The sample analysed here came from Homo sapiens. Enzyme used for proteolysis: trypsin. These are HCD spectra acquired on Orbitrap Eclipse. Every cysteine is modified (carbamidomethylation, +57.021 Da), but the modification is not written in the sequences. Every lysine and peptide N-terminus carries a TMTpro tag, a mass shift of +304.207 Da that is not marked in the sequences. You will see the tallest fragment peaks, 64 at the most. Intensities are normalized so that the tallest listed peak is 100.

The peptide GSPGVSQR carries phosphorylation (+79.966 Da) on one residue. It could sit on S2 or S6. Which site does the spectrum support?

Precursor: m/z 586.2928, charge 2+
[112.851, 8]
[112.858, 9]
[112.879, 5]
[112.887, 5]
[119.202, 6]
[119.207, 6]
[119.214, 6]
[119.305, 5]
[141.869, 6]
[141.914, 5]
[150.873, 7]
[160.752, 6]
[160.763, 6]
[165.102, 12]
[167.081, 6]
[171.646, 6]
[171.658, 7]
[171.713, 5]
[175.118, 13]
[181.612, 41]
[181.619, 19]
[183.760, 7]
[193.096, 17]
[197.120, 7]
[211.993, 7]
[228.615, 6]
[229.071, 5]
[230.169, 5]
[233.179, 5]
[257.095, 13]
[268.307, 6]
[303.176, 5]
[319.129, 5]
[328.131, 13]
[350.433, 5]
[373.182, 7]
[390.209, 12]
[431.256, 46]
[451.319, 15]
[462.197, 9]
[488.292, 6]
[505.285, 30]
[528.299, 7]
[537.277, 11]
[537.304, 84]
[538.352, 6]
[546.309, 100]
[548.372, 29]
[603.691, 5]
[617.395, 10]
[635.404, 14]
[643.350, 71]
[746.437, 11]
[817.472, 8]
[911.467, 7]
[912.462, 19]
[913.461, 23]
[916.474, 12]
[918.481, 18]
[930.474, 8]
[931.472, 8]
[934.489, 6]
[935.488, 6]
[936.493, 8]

The fragment evidence, y3 at 390.209 and y6 at 643.350, agrees with S2 but not with S6. The modified site is S2, giving GS[Phospho]PGVSQR.

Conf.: 99%
Annotated peaks:
m/z 175.118: y1
m/z 303.176: y2
m/z 373.182: y3-NH3
m/z 390.209: y3
m/z 431.256: b2-H3PO4
m/z 537.304: parent-H3PO4²⁺
m/z 643.350: y6